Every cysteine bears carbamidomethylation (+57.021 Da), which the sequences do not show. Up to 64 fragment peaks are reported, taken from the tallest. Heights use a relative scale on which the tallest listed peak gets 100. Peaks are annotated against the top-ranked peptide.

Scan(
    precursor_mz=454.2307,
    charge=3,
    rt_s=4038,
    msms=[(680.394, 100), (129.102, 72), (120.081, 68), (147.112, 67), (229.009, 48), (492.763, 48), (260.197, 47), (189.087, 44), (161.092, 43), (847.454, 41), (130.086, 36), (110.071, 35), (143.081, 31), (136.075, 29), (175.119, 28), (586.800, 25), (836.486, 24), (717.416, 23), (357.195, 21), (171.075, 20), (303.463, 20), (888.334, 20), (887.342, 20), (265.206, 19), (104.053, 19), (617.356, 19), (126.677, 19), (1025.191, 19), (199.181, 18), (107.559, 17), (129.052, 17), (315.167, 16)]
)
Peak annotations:
| m/z | ion |
|---|---|
| 147.112 | y1 +K |
| 260.197 | y2 +L |
| 617.356 | y5 +DEI |
| 847.454 | y7 +MV |
| 492.763 | y8++ +H |
| 586.800 | y10++ +TS |
| 189.087 | b2 +TS |
| 129.102 | y1-H2O |
| 130.086 | y1-NH3 |
| 171.075 | b2-H2O |
| 161.092 | a2 |
| 104.053 | imm M |
| 110.071 | imm H |
Shortlist:
1) TSTSHMVDEILK (prob. 0.99)
Calculated mass: 1359.6704 Da
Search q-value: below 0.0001
Source protein: UDP-N-acetylmuramoyl-L-alanyl-D-glutamate--2,6-diaminopimelate ligase (murE, A0ABN3Z842)
Residues: 114-125
Neutral mass: 1359.670 Da

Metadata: Sample: Bacillus atrophaeus ATCC 9372. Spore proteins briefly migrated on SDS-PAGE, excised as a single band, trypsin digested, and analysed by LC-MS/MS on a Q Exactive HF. The sample: strain: ATCC 9372; material: spores; extract: SDS-PAGE single band, trypsin digest. Digestion enzyme: trypsin. Instrument: Q Exactive HF.